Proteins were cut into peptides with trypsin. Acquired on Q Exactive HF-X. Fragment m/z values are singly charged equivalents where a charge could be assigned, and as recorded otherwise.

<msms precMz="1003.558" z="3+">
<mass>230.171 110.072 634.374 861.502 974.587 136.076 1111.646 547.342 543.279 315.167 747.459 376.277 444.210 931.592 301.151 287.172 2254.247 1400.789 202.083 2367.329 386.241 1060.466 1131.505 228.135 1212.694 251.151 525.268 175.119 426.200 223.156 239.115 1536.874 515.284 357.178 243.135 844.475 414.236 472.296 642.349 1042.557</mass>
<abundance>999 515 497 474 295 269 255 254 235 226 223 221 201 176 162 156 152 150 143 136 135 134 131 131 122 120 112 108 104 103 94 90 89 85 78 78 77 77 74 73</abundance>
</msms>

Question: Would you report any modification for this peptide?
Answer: Yes, the peptide bears a TMT 6/10/11-plex tag on K11, carbamidomethylation on C12 and a TMT 6/10/11-plex tag on K24.

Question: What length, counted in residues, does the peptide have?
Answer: A total of 24 residues.

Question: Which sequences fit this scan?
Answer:
  VSGGLEVLAEK(tmt)C(cam)PNLTHLNLSGNK(tmt) [99%]

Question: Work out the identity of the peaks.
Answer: 110.072 imm(H) | 202.083 int. SGG | 223.156 int. HL-CO | 228.135 int. NL | 230.171 cleaved tag | 239.115 int. TH | 243.135 int. LE | 251.151 int. HL | 301.151 b(4) | 315.167 int. NLS | 357.178 int. GGLE | 376.277 y(1) | 386.241 a(5) | 414.236 b(5) | 515.284 a(6) | 525.268 b(6)-H2O | 543.279 b(6) | 547.342 y(3) | 634.374 y(4) | 642.349 b(7) | 747.459 y(5) | 844.475 y(6)-NH3 | 861.502 y(6) | 974.587 y(7) | 1111.646 y(8) | 1212.694 y(9) | 1536.874 y(12) | 2254.247 y(16) | 2367.329 y(17)

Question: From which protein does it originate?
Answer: Acidic leucine-rich nuclear phosphoprotein 32 family member A (ANP32A, P39687), residues 76 to 99.

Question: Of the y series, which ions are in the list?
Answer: y1, y3, y4, y5, y6, y7, y8, y9, y12, y16 and y17.

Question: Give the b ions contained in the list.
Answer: b4, b5, b6 and b7.

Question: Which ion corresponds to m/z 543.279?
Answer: The peak at m/z 543.279 comes from b(6), that is, the first 6 residues (VSGGLE), charge 1+.